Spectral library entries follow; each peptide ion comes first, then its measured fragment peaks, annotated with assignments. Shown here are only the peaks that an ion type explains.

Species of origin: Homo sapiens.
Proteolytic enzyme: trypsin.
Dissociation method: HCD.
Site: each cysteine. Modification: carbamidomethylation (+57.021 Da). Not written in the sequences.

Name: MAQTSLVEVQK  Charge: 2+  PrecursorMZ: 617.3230
<pre>
(903.506, 1000) (y8)
(802.459, 906) (y7)
(602.346, 853) (y5)
(503.278, 801) (y4)
(175.088, 656) (a2)
(507.281, 587) (y9-H2O^2)
(374.236, 524) (y3)
(715.429, 487) (y6)
(258.142, 400) (y2-NH3)
(203.083, 367) (b2)
(275.169, 356) (y2)
(331.140, 299) (b3)
(1014.541, 297) (y9-NH3)
(485.267, 263) (y4-H2O)
(257.158, 244) (y2-H2O)
(147.111, 240) (y1)
(212.101, 177) (internal QT-H2O)
(200.101, 169) (internal AQ)
(129.101, 169) (y1-H2O)
(1031.566, 153) (y9)
(1102.599, 153) (y10)
(229.116, 145) (internal VE)
(228.132, 136) (internal VQ)
(230.111, 126) (internal QT)
(130.085, 122) (y1-NH3)
(201.122, 101) (internal SL)
(429.233, 93) (internal SLVE)
(432.187, 88) (b4)
(885.497, 86) (y8-H2O)
(301.147, 75) (internal AQT)
(211.106, 74) (internal VE-H2O)
(328.183, 68) (internal VEV)
(1013.549, 67) (y9-H2O)
(283.137, 63) (internal AQT-H2O)
(173.127, 59) (internal SL-CO)
</pre>
Match confidence: 0.99